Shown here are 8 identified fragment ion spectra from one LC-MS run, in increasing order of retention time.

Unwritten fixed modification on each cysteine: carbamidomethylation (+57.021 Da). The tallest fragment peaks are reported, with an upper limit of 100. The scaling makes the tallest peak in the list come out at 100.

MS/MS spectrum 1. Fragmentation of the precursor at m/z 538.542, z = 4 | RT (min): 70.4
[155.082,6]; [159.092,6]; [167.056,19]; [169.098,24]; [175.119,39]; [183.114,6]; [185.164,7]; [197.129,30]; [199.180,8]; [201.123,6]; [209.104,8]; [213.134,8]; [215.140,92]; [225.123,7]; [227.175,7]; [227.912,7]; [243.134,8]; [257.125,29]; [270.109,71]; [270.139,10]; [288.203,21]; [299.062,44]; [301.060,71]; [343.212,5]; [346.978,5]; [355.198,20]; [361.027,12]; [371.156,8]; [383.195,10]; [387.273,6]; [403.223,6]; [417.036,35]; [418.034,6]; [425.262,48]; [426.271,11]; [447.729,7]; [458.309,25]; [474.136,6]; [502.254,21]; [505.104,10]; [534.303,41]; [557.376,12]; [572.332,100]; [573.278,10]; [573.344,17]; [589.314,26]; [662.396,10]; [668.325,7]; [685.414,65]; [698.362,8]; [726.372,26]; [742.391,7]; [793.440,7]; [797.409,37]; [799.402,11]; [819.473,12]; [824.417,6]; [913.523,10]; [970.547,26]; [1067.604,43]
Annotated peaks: 155.082 = int(PG); 169.098 = int(AP); 175.119 = y1; 199.180 = int(IL-28); 209.104 = int(HA); 213.134 = y3(2+); 215.140 = a2; 225.123 = b2-18; 227.175 = int(IL); 243.134 = b2; 270.109 = int(PGD); 288.203 = y2; 343.212 = y5(2+); 371.156 = int(TPGD); 383.195 = int(PGDI); 425.262 = y3; 447.729 = b9-18(2+); 534.303 = y9(2+); 572.332 = y4; 589.314 = b6-18; 668.325 = b14-18(2+); 685.414 = y5; 726.372 = b7-18; 797.409 = b8-18; 913.523 = y7; 970.547 = y8; 1067.604 = y9
Likeliest peptide: ELAGVHHAPATPGDILFHIR - high
Backbone bonds with an ion: 9 of 19 | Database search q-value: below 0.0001 | Measured neutral mass: 2150.139 Da | Residues whose order the peaks leave open: E1-L2, A3-T11, D14-I15

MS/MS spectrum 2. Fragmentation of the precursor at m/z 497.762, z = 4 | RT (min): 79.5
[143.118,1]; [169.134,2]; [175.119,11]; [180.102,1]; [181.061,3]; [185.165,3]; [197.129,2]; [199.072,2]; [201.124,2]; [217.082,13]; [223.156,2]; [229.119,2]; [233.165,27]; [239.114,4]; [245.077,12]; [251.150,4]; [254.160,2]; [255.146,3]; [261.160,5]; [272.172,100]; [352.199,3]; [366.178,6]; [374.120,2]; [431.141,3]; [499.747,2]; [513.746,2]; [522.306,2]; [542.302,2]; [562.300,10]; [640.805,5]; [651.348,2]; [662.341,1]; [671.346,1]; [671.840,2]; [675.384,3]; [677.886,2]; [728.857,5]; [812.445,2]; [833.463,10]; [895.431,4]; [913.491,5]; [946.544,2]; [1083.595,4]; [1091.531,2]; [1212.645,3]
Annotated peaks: 169.134 = int(PV-28); 175.119 = y1; 197.129 = int(PV); 201.124 = int(LD-28); 217.082 = int(DE-28); 223.156 = int(HL-28); 229.119 = int(LD); 233.165 = a2; 239.114 = int(TH); 245.077 = int(DE); 251.150 = int(HL); 254.160 = y2-18; 255.146 = y2-17; 261.160 = b2; 272.172 = y2; 352.199 = int(ITH); 366.178 = int(HLD); 374.120 = int(DEE); 431.141 = int(DEEG); 542.302 = y9(2+); 562.300 = int(PVHLD); 677.886 = y12(2+); 833.463 = y7; 946.544 = y8; 1083.595 = y9
Likeliest peptide: FLDEEGITHLPVHLDPR - high
Backbone bonds with an ion: 7 of 16 | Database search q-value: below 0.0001 | Measured neutral mass: 1987.019 Da | Residues whose order the peaks leave open: F1-L2, D3-E5, G6-T8, P11-D15

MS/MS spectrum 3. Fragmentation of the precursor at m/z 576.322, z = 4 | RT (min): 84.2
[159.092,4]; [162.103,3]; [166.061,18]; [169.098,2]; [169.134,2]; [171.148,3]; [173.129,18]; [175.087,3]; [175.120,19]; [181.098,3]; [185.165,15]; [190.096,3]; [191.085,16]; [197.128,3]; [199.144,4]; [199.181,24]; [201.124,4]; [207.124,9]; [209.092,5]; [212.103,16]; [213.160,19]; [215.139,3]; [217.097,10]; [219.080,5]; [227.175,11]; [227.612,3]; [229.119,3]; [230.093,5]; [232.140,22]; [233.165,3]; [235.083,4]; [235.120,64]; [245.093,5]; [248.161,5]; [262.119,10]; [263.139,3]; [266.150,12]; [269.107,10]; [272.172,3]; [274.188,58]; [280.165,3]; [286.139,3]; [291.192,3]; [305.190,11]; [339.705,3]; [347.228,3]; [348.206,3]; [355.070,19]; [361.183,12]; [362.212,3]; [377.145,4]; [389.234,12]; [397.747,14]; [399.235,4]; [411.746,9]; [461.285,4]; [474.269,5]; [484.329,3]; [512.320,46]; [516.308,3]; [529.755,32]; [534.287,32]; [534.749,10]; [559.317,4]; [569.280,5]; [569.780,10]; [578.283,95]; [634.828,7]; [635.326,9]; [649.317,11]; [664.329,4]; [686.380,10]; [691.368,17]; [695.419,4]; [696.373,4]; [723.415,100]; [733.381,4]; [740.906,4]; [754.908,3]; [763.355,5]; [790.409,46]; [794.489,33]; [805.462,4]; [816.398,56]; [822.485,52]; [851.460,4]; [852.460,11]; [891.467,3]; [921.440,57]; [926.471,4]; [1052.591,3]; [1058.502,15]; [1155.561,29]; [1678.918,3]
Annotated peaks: 171.148 = int(VV-28); 175.120 = y1; 181.098 = y3(2+); 185.165 = int(VL-28); 197.128 = int(TI-18); 199.144 = int(VV); 199.181 = int(LL-28); 207.124 = int(PH-28); 212.103 = int(PN); 213.160 = int(VL); 215.139 = int(TI); 227.175 = int(LL); 232.140 = y2; 235.120 = int(PH); 269.107 = int(HM); 305.190 = b5(2+); 348.206 = int(LPH); 361.183 = y3; 362.212 = b6(2+); 399.235 = b3; 411.746 = b7(2+); 461.285 = b8(2+); 474.269 = y4; 484.329 = a4; 512.320 = b4; 529.755 = y10(2+); 569.280 = y11-18(2+); 578.283 = y11(2+); 634.828 = y12(2+); 635.326 = y12(2+) 13C; 691.368 = y13(2+); 695.419 = a6; 723.415 = b6; 733.381 = y7; 740.906 = y14(2+); 790.409 = y8; 794.489 = a7; 805.462 = b7-17; 822.485 = b7; 921.440 = y9; 1058.502 = y10; 1155.561 = y11
Likeliest peptide: LRELPNVVLLPHMGSATIEGR - very high
Backbone bonds with an ion: 16 of 20 | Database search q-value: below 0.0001 | Measured neutral mass: 2301.259 Da | Residues whose order the peaks leave open: L1-E3, S15-T17

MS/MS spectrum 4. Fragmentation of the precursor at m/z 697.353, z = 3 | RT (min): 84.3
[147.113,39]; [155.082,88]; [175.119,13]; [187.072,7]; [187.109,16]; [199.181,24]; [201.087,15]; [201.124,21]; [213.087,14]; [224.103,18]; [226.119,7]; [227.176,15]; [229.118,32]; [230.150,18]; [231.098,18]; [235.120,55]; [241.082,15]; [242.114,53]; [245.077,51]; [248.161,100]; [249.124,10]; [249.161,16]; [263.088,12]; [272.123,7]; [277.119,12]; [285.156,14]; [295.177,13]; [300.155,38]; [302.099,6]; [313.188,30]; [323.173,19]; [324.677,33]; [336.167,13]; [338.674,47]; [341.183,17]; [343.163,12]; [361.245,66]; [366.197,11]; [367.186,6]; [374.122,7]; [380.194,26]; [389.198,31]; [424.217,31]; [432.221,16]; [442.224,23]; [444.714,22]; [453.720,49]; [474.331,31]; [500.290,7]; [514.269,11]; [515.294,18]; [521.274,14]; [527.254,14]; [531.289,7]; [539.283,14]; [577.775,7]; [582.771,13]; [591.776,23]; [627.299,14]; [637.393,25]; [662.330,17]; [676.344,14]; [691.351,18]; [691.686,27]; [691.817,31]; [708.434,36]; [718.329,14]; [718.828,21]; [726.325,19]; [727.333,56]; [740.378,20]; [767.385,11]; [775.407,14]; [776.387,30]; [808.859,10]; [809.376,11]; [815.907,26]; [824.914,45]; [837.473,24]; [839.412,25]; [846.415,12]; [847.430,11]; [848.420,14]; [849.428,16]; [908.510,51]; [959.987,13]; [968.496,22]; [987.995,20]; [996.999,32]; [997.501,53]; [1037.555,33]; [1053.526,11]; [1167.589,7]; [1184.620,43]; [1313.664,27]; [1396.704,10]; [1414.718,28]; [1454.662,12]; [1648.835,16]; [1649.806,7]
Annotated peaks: 147.113 = y1; 155.082 = b2; 187.109 = int(SV); 199.181 = int(IL-28); 201.087 = int(EA); 201.124 = int(VT); 213.087 = int(TE-18); 224.103 = b3-18; 227.176 = int(IL); 230.150 = y2-18; 231.098 = int(TE); 235.120 = int(PH); 242.114 = b3; 248.161 = y2; 249.124 = int(EF-28); 272.123 = int(AEA); 277.119 = int(EF); 313.188 = a4; 323.173 = b4-18; 336.167 = int(TPH); 338.674 = b7(2+); 341.183 = b4; 361.245 = y3; 380.194 = b8-18(2+); 389.198 = b8(2+); 424.217 = b5-18; 444.714 = b9-18(2+); 453.720 = b9(2+); 474.331 = y4; 521.274 = b6-18; 527.254 = b10(2+); 539.283 = b6; 582.771 = b11-18(2+); 591.776 = b11(2+); 627.299 = b12(2+); 637.393 = y5; 676.344 = b7; 691.351 = precursor-18(3+); 691.686 = precursor-17(3+); 691.817 = b13(2+); 708.434 = y6; 718.329 = b14-18(2+); 718.828 = b14-18(2+) 13C; 727.333 = b14(2+); 767.385 = y13-18(2+); 776.387 = y13(2+); 808.859 = b15(2+); 815.907 = y14-18(2+); 824.914 = y14(2+); 837.473 = y7; 908.510 = y8; 959.987 = y17-17(2+); 968.496 = y17(2+); 987.995 = y18-18(2+); 996.999 = y18(2+); 997.501 = y18(2+) 13C; 1037.555 = y9; 1167.589 = y10-17; 1184.620 = y10; 1313.664 = y11; 1396.704 = y12-18; 1414.718 = y12; 1648.835 = y14
Likeliest peptide: PGSVTPHTEFEAEAYILTK - high
Backbone bonds with an ion: 18 of 18 | Measured neutral mass: 2089.037 Da | Residues whose order the peaks leave open: none

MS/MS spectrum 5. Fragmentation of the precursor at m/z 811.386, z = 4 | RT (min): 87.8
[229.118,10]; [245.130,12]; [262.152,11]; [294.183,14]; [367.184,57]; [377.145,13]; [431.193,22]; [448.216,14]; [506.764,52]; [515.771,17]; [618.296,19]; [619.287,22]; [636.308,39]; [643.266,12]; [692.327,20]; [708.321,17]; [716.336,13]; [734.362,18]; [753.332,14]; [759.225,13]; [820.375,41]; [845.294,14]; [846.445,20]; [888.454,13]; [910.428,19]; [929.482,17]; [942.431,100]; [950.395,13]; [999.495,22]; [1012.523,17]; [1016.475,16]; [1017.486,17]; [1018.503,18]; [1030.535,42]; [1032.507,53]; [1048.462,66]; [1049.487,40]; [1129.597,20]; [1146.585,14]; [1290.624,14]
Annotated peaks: 245.130 = b4-18(2+); 367.184 = b6(2+); 431.193 = int(PFGE); 515.771 = b9-18(2+); 618.296 = b5-18; 619.287 = b5-17; 636.308 = b5; 716.336 = b6-17; 734.362 = y6; 820.375 = y15(2+); 846.445 = b7; 910.428 = y17-64(2+); 929.482 = b8-18; 942.431 = y17(2+); 999.495 = y9; 1016.475 = y19-64(2+); 1030.535 = b9-18; 1048.462 = y19(2+); 1129.597 = b10-18; 1290.624 = y12
Likeliest peptide: QHLQEPLTTVPDPFGEYGSFGAHNNAM[Oxidation]LR - high
Backbone bonds with an ion: 9 of 28 | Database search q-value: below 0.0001 | Measured neutral mass: 3241.515 Da | Residues whose order the peaks leave open: Q1-E5, T8-V10, P11-D12, P13-F14, G15-Y17, G18-F20, G21-H23, N24-R29

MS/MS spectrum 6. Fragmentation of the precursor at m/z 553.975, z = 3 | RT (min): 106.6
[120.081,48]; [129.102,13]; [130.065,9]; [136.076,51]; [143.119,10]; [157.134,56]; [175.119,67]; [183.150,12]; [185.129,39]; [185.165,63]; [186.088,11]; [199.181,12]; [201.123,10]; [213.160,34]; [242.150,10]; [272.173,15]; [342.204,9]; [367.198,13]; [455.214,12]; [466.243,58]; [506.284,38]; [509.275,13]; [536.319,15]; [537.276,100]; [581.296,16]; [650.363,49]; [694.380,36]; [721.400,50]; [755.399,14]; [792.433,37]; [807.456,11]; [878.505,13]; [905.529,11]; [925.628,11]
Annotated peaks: 136.076 = imm Y; 157.134 = int(LA-28); 175.119 = y1; 185.129 = int(LA); 185.165 = int(VL-28); 213.160 = int(VL); 242.150 = int(LQ); 342.204 = int(VEL); 466.243 = y3; 509.275 = b5-18; 537.276 = y4; 650.363 = y5; 721.400 = y6; 755.399 = b7; 792.433 = y7; 905.529 = y8
Likeliest peptide: EGVLQVELAALAYQR - very high
Backbone bonds with an ion: 7 of 14 | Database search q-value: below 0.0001 | Measured neutral mass: 1658.903 Da | Residues whose order the peaks leave open: E1-E7, Y13-Q14

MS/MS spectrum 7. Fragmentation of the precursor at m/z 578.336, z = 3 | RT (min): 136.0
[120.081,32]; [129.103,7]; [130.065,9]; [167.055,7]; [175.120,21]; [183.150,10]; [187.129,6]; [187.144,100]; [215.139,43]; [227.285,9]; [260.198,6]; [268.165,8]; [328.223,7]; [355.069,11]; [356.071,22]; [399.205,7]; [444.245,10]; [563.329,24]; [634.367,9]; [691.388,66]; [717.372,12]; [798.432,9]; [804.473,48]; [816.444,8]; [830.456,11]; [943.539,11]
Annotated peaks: 120.081 = imm F; 175.120 = y1; 187.144 = a2; 215.139 = b2; 268.165 = b3-18; 328.223 = int(TLI); 563.329 = y5; 634.367 = y6; 691.388 = y7; 798.432 = b8-18; 804.473 = y8; 816.444 = b8
Likeliest peptide: TLATTLNTLIGAGFALR - high
Backbone bonds with an ion: 7 of 16 | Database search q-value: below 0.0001 | Measured neutral mass: 1731.986 Da | Residues whose order the peaks leave open: T1-L2, A3-T8, G13-L16

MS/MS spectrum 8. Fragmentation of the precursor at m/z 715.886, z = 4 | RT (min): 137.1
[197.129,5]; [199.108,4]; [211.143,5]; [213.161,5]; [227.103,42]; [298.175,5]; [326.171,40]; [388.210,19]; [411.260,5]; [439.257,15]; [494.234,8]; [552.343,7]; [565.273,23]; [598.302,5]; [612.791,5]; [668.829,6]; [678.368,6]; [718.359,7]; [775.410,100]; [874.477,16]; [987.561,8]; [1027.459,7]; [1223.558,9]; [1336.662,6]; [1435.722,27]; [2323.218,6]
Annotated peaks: 197.129 = int(PV); 199.108 = int(PT); 211.143 = int(PL); 213.161 = int(VL); 227.103 = int(PE); 326.171 = int(VPE); 388.210 = y7(2+); 439.257 = int(LVPE); 494.234 = y4; 552.343 = int(PEVLI); 565.273 = y5; 668.829 = b13(2+); 678.368 = y6; 718.359 = b14(2+); 775.410 = y7; 874.477 = y8; 987.561 = y9; 1027.459 = b10; 1223.558 = b12; 1336.662 = b13; 1435.722 = b14
Likeliest peptide: FGTSHPPTDSPVLVPEVLIVPLAGFDR - high
Backbone bonds with an ion: 10 of 26 | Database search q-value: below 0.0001 | Measured neutral mass: 2859.515 Da | Residues whose order the peaks leave open: F1-S10, P11-V12, P15-L18, G24-R27

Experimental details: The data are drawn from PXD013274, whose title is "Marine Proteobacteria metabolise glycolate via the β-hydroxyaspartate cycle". Species of origin: Paracoccus denitrificans PD1222. The study asks how marine Proteobacteria assimilate glyoxylate derived from glycolate, and proposes the β-hydroxyaspartate cycle. The proteome of Paracoccus denitrificans grown on glycolate was compared with growth on succinate, with four replicate cultures per carbon source. Experimental condition: strain: PD1222; material: cells; time: mid-exponential phase; extract: SDS lysate, tryptic peptides (SP3). Protein digestion was performed with trypsin. MS used: Q Exactive.